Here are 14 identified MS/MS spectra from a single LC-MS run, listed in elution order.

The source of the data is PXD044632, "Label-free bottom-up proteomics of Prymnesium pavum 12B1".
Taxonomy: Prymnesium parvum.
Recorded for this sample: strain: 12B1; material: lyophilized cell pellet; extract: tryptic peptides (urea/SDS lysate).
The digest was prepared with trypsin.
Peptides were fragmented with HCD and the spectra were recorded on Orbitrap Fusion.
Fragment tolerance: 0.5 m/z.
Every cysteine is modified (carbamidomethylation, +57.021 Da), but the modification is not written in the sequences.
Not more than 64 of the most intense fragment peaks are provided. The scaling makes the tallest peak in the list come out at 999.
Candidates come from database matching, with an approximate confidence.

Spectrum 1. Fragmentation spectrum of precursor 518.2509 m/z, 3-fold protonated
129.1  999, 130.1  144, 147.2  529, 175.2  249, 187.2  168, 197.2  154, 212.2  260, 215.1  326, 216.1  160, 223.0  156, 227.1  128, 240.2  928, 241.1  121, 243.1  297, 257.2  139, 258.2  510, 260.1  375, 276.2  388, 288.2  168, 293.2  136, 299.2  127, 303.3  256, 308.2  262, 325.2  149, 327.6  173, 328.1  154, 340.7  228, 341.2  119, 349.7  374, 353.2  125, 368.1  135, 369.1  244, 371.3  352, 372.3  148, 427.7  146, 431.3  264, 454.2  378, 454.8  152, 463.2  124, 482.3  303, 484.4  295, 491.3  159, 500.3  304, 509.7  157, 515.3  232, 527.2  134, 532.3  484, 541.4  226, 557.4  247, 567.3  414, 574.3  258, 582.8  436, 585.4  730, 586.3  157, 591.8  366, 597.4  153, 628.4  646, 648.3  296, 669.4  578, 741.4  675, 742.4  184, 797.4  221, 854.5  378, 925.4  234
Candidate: EQIEQQQHTQQR
Match confidence: 99%
Identified fragments: y1 = 175.2, y2 = 303.3, y3 = 431.3, y4 = 532.3, y5 = 669.4, y6 = 797.4, y7 = 925.4, y7^2+ = 463.2, y8^2+ = 527.2, y9^2+ = 591.8, y10^2+ = 648.3, b2 = 258.2, b3 = 371.3, b4 = 500.3, b5 = 628.4, y4-17 = 515.3, b2-18 = 240.2, b3-18 = 353.2, b4-18 = 482.3

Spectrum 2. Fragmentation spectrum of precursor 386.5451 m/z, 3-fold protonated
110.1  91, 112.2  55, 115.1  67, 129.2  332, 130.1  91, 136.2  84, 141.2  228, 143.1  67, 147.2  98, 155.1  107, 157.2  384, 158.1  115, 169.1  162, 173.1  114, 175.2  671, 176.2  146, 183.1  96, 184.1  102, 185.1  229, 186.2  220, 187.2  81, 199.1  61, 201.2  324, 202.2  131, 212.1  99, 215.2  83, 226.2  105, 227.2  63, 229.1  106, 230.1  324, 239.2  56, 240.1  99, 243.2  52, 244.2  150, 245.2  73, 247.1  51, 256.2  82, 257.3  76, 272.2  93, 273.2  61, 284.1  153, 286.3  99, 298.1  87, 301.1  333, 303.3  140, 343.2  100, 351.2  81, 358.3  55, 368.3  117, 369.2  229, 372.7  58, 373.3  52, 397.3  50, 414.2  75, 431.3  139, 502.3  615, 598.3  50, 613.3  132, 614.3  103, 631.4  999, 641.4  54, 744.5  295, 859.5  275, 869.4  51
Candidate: IANDIEAQKR
Match confidence: 99%
Identified fragments: y1 = 175.2, y2 = 303.3, y3 = 431.3, y4 = 502.3, y5 = 631.4, y6 = 744.5, y6^2+ = 372.7, y7 = 859.5, b2 = 185.1, b4 = 414.2, a2 or y1-18 = 157.2

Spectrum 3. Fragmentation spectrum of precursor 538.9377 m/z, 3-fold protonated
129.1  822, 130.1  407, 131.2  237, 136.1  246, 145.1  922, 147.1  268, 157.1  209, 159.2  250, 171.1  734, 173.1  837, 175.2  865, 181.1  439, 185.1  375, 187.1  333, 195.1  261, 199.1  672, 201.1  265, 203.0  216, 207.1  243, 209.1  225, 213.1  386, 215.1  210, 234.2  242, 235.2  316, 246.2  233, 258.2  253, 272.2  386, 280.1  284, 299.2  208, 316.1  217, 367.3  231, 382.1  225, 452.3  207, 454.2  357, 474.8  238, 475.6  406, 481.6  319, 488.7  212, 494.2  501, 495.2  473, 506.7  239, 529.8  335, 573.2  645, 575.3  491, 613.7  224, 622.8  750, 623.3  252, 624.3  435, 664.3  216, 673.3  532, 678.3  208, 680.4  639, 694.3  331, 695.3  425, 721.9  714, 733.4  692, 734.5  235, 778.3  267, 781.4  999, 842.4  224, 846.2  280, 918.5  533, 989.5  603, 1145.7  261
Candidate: ATPTVGVAHTSTSTER
Match confidence: 99%
Identified fragments: y1 = 175.2, y6 = 680.4, y7 = 781.4, y8 = 918.5, y9 = 989.5, y11 = 1145.7, y11^2+ = 573.2, y12^2+ = 622.8, y13^2+ = 673.3, y14^2+ = 721.9, b2 = 173.1, y1-18 = 157.1, b5-18 = 452.3, a2 = 145.1

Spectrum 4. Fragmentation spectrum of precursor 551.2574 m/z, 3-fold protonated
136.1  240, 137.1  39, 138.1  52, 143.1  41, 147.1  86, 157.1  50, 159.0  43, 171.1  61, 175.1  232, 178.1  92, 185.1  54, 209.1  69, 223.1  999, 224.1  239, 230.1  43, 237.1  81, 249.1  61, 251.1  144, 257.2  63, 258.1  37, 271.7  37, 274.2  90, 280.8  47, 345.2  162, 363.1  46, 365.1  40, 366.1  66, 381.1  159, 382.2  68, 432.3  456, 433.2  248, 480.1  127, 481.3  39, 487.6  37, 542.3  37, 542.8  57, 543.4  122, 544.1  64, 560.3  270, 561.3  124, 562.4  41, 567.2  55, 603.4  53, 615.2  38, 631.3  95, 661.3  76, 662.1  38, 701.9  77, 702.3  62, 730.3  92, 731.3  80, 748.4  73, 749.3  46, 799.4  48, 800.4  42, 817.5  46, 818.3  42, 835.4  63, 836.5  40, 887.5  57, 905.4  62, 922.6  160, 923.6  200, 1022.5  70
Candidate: SYDQHVSSSTQSAVR
Match confidence: 99%
Identified fragments: y1 = 175.1, y2 = 274.2, y3 = 345.2, y4 = 432.3, y5 = 560.3, y6 = 661.3, y7 = 748.4, y8 = 835.4, y9 = 922.6, b2 = 251.1, b5 = 631.3, b6 = 730.3, y1-18 = 157.1, y2-17 = 257.2, y5-17 = 543.4, y9-17 = 905.4, b7-18 = 799.4, a2 = 223.1, a6 = 702.3, immonium Y = 136.1, y5 13C = 561.3, y8 13C = 836.5

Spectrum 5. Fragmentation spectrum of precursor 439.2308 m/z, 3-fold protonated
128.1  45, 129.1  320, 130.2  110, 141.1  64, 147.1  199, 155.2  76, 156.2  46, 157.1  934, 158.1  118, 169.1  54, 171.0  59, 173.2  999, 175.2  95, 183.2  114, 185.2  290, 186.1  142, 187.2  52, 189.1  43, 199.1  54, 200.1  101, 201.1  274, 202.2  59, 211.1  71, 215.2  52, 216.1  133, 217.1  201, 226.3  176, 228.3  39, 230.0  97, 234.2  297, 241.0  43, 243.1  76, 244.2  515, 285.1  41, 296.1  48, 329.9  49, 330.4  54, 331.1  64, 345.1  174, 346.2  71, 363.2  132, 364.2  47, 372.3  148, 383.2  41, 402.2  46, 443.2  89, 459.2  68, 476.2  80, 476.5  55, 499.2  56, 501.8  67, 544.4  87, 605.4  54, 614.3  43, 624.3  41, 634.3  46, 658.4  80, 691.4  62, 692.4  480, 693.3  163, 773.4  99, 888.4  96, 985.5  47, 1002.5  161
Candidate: ISLNDDNTAKPK
Match confidence: 99%
Identified fragments: y1 = 147.1, y2 = 244.2, y3 = 372.3, y4 = 443.2, y5 = 544.4, y7 = 773.4, y8 = 888.4, y9 = 1002.5, y9^2+ = 501.8, b2 = 201.1, y1-18 = 129.1, y2-18 = 226.3, y9-17 = 985.5, b2-18 = 183.2, a2 = 173.2, y6 or b6 = 658.4

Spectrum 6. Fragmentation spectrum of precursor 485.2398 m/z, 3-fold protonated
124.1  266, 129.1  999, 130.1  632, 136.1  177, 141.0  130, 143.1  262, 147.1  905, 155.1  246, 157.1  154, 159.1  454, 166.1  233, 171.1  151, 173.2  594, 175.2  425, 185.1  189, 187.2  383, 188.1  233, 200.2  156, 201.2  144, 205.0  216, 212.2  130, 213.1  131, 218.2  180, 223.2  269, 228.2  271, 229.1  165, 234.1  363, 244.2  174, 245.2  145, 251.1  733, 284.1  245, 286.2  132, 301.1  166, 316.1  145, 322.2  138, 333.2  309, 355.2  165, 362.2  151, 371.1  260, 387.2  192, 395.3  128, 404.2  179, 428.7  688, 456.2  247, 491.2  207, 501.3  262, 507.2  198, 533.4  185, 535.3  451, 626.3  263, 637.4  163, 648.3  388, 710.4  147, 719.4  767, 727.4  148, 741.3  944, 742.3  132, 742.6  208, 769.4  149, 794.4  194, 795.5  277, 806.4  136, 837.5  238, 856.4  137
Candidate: RYNTLM(ox)ASPADAK
Match confidence: 99%
Identified fragments: y1 = 147.1, y2 = 218.2, y3 = 333.2, y4 = 404.2, y5 = 501.3, y5^2+ = 251.1, y8 = 806.4, b4 = 535.3, b5 = 648.3, b6 = 795.5, y2-18 = 200.2, y4-17 = 387.2, a4 = 507.2, a1 or y1-18 = 129.1, immonium Y = 136.1

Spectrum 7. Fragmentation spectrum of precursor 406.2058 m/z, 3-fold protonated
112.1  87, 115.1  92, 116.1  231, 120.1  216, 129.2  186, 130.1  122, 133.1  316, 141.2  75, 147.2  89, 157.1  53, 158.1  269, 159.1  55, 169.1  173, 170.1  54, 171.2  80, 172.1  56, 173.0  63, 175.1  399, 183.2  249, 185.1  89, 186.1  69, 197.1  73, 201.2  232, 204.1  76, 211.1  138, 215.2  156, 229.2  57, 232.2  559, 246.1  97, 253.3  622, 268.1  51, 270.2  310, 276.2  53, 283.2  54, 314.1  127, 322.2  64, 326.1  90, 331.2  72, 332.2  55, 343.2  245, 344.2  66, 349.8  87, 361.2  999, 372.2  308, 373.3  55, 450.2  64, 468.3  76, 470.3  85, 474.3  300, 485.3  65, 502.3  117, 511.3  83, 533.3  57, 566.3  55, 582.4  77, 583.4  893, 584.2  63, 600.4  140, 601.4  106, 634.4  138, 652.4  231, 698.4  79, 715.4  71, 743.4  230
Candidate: IRPTDCIEGR
Match confidence: 99%
Identified fragments: y1 = 175.1, y2 = 232.2, y3 = 361.2, y4 = 474.3, y5 = 634.4, b2 = 270.2, b4 = 468.3, b5 = 583.4, b6 = 743.4, b6^2+ = 372.2, y1-18 = 157.1, y1-17 = 158.1, y2-17 = 215.2, y3-18 = 343.2, b5 13C = 584.2

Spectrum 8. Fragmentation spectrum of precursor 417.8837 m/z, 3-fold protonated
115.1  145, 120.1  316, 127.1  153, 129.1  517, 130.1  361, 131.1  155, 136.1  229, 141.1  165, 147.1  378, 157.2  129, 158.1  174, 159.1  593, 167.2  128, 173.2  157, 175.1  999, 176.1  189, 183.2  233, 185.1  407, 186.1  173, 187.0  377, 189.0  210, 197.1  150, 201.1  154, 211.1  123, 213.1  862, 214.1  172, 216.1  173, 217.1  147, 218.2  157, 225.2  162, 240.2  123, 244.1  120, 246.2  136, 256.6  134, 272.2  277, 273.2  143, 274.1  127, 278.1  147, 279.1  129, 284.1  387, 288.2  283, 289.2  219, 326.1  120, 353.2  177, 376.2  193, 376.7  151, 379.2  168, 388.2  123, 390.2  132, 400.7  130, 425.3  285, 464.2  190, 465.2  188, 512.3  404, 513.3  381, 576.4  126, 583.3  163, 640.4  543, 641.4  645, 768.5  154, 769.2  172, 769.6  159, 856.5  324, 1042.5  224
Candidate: LPDASQGASHLR
Match confidence: 99%
Identified fragments: y1 = 175.1, y2 = 288.2, y3 = 425.3, y3^2+ = 213.1, y4 = 512.3, y5 = 583.3, y6 = 640.4, y7 = 768.5, b3 = 326.1, y1-17 = 158.1, a2 = 183.2

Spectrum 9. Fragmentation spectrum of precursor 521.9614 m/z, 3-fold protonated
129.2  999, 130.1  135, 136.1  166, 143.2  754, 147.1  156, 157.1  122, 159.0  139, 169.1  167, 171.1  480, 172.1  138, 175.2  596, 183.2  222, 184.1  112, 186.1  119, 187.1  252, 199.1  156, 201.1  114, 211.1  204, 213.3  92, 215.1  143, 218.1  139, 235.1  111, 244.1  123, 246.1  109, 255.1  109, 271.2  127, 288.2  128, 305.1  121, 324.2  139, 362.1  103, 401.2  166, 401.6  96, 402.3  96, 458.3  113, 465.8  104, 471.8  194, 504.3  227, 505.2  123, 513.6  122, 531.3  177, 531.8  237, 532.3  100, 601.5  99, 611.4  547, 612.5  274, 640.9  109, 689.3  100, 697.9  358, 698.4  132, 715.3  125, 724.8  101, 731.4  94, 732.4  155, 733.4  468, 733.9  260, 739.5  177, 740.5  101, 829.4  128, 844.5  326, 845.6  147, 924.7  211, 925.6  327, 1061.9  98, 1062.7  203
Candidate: VANSMHGQKPILLR
Match confidence: 99%
Identified fragments: y1 = 175.2, y2 = 288.2, y3 = 401.2, y5 = 611.4, y6 = 739.5, y8 = 924.7, y9^2+ = 531.3, b2 = 171.1, y1-18 = 157.1, y2-17 = 271.2, a2 = 143.2, y5 13C = 612.5, y6 13C = 740.5

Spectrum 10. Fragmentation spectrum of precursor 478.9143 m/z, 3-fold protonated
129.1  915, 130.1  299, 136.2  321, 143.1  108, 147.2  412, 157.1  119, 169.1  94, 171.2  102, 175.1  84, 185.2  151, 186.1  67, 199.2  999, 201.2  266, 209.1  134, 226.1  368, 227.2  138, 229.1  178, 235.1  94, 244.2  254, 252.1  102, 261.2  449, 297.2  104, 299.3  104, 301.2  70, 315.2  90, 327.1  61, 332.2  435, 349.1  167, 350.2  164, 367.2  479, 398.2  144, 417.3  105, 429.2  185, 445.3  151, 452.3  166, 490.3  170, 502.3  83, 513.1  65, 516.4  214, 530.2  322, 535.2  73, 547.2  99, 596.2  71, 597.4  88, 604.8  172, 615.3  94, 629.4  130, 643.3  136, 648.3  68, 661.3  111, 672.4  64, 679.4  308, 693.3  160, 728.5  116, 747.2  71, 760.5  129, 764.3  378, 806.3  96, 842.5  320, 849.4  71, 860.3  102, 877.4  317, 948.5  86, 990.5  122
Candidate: LIDNHYYAIANK
Match confidence: 99%
Identified fragments: y1 = 147.2, y2 = 261.2, y3 = 332.2, y4 = 445.3, y5 = 516.4, y6 = 679.4, y7 = 842.5, y8^2+ = 490.3, y8^3+ = 327.1, y9^2+ = 547.2, y10^2+ = 604.8, y11^2+ = 661.3, b5^2+ = 297.2, b8 = 990.5, y1-18 = 129.1, y2-17 = 244.2, b2-18 = 209.1, a2 = 199.2, immonium Y = 136.2

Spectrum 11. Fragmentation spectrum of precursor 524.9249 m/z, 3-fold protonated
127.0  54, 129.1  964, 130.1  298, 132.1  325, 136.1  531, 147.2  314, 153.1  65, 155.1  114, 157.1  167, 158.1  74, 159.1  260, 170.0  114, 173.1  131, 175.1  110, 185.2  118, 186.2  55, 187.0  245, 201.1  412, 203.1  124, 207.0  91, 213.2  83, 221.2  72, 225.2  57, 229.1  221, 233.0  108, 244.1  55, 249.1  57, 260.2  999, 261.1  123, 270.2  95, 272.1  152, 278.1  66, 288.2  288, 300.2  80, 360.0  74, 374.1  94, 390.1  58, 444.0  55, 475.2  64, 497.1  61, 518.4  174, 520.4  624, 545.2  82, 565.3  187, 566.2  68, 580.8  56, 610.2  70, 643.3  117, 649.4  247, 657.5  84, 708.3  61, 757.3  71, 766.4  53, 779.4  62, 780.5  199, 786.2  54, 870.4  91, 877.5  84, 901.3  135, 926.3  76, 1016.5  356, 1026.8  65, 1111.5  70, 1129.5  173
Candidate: TWGVIDDEHPYIK
Match confidence: 99%
Identified fragments: y1 = 147.2, y2 = 260.2, y4 = 520.4, y7 = 901.3, y8 = 1016.5, y9 = 1129.5, y9^2+ = 565.3, y11^2+ = 643.3, b2 = 288.2, b3^2+ = 173.1, y1-18 = 129.1, y9-18 = 1111.5, b2-18 = 270.2, b9-18^2+ = 518.4, y5 or b11^2+ = 657.5, immonium Y = 136.1, immonium W = 159.1

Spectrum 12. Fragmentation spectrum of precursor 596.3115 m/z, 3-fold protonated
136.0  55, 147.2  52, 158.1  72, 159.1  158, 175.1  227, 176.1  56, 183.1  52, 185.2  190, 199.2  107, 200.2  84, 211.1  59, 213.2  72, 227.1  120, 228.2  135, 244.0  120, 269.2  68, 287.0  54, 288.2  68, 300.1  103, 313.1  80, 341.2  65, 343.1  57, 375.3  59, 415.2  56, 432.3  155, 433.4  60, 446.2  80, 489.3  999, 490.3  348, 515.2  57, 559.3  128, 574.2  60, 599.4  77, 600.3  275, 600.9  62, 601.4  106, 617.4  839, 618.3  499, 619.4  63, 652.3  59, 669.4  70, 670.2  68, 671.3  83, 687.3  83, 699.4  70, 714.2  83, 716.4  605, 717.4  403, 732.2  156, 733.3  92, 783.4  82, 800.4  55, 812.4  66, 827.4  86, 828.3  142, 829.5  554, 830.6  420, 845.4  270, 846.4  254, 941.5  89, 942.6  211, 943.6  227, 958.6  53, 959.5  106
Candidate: SAQDTDNILLVQGGSLR
Match confidence: 99%
Identified fragments: y1 = 175.1, y2 = 288.2, y3 = 375.3, y4 = 432.3, y5 = 489.3, y6 = 617.4, y7 = 716.4, y8 = 829.5, y9 = 942.6, b2 = 159.1, b7 = 732.2, b8 = 845.4, b9 = 958.6, y1-17 = 158.1, y6-18 = 599.4, y7-17 = 699.4, b3-18 = 269.2, b7-18 = 714.2, b8-18 = 827.4, b9-17 = 941.5, b13-18^2+ = 669.4, y6-17 or b6-18 = 600.3, y4 13C = 433.4, y5 13C = 490.3, b7 13C = 733.3

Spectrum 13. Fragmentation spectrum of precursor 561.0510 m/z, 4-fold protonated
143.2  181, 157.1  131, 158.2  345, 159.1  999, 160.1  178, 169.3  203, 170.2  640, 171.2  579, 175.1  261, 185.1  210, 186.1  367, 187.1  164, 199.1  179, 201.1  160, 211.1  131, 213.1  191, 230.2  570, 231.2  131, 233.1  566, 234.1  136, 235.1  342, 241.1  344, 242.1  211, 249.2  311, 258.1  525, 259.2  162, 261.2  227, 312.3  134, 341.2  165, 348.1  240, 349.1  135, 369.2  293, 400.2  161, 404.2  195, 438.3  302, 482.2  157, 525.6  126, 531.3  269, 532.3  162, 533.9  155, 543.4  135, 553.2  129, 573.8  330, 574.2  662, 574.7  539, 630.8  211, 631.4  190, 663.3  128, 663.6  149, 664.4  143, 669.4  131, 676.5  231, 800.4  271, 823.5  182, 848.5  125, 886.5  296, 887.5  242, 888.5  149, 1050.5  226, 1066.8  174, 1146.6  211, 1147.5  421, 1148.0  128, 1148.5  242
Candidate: ESLGLAASDAFLSMGKPKPPPK
Match confidence: 90%
Identified fragments: y3 = 341.2, y4 = 438.3, y6 = 663.3, y8 = 848.5, y10 = 1066.8, y15^2+ = 800.4, b2-18 = 199.1, b4-18 = 369.2, b5-18 = 482.2, b6-18 = 553.2, y10^2+ or y15^3+ = 533.9

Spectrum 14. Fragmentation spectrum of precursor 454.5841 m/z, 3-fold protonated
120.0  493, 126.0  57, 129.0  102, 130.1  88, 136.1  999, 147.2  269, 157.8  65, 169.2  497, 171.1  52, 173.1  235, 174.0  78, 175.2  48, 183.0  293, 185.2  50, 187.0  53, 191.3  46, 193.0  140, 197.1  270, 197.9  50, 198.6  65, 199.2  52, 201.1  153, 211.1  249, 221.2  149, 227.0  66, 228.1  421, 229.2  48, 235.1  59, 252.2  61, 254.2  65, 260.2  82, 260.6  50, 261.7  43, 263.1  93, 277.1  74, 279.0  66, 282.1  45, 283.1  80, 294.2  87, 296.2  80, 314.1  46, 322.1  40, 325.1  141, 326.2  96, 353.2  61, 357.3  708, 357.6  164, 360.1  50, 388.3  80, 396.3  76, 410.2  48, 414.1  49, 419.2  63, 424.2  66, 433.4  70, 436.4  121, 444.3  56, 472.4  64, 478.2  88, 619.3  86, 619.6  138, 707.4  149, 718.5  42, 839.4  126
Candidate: LNPVVGYFDPLK
Match confidence: 99%
Identified fragments: y1 = 147.2, y2 = 260.2, y3 = 357.3, y5 = 619.3, y7 = 839.4, b2 = 228.1, b3 = 325.1, b4 = 424.2, y1-18 = 129.0, b2-17 = 211.1, a4 = 396.3, immonium F = 120.0, immonium Y = 136.1